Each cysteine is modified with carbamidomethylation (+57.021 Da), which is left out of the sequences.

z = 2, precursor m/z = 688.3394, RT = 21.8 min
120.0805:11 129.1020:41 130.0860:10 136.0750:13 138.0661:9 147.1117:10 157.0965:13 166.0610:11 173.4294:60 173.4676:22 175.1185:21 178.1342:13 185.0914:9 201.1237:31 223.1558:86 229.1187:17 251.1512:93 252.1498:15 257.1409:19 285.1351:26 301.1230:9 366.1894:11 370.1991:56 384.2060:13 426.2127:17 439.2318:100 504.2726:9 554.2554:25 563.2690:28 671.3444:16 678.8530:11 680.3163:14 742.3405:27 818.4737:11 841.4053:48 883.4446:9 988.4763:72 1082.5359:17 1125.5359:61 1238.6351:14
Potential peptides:
  HLHFVSTN[Deamidated]TYR (confidence 0.99)
Mods: deamidation on N8; Calculated mass: 1374.6680 Da; Source protein: DNA polymerase III, beta subunit (dnaN, D5RFT5); Taxon: Fusobacterium nucleatum; Order not shown by the fragments: S6-T7, T9-Y10
Identified fragments: [(439.2318, "y3"), (251.1512, "b2"), (223.1558, "a2"), (988.4763, "y8"), (1125.5359, "y9"), (370.1991, "b3-H2O"), (841.4053, "y7"), (563.2690, "y9^2"), (742.3405, "y6"), (285.1351, "internal HF"), (554.2554, "y4"), (175.1185, "y1"), (257.1409, "internal HF-CO"), (1238.6351, "y10"), (384.2060, "internal HFV"), (136.0750, "Imm-Y"), (120.0805, "Imm-F")]

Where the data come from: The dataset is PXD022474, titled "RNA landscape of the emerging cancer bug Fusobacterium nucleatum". Source species: Fusobacterium nucleatum subsp. nucleatum ATCC 23726. Experimental condition: strain: ATCC 23726. Proteolysis: trypsin. Instrument: Orbitrap Fusion (fragmentation by HCD).